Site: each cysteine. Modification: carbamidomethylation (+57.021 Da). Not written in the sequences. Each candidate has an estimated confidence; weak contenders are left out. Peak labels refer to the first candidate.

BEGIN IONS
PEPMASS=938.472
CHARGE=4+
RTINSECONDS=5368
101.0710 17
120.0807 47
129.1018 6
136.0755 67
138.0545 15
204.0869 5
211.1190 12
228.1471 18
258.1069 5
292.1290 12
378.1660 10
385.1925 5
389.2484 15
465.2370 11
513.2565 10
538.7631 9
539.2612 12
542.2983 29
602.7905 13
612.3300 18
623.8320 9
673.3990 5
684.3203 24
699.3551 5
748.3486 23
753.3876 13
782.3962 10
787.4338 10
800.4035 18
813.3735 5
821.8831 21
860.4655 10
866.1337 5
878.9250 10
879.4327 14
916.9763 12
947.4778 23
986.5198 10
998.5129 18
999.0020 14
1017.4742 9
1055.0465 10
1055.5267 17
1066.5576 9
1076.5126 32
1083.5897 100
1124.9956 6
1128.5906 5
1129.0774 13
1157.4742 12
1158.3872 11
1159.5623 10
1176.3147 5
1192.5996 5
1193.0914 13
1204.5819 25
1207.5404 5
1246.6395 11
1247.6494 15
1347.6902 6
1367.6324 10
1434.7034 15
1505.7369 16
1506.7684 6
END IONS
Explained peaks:
mz,ion
389.25,y3
673.40,y6
787.43,y7
986.52,y9
1083.59,y10
542.30,y10²⁺
1246.64,y11
623.83,y11²⁺
1347.69,y12
753.39,y14²⁺
916.98,y17²⁺
998.51,y18²⁺
1055.05,y19²⁺
1128.59,y20²⁺
1192.60,y21²⁺
228.15,b2
513.26,b5
612.33,b6
699.36,b7
800.40,b8
947.48,b9
1076.51,b10
538.76,b10²⁺
1204.58,b11
602.79,b11²⁺
1367.63,b12
684.32,b12²⁺
748.35,b13²⁺
821.88,b14²⁺
1017.47,b17²⁺
1066.56,y10-NH3
211.12,b2-NH3
782.40,b8-H2O
465.24,b9-H2O²⁺
813.37,b14-NH3²⁺
258.11,EQ internal
292.13,QY internal
378.17,TFE internal
101.07,immonium Q
120.08,immonium F
136.08,immonium Y
539.26,b10²⁺ iso1
1193.09,y21²⁺ iso1
1247.65,y11 iso1
Best match: ARPGMVSTFEQYQFLYDVIASTYPAQNGQVKKN
Chance of being right: 0.99
Modified residues: none
Monoisotopic mass: 3749.8512 Da
Bond coverage: 22 of 32
Protein match: Receptor-type tyrosine-protein phosphatase C (PTPRC, P08575)
Protein positions: 1207-1239
Taxon: Homo sapiens

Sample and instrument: Sample from Homo sapiens. Recorded for this sample: extract: K-GG peptide immunoprecipitation; dose: 15 mg protein input. The fragments were produced by HCD.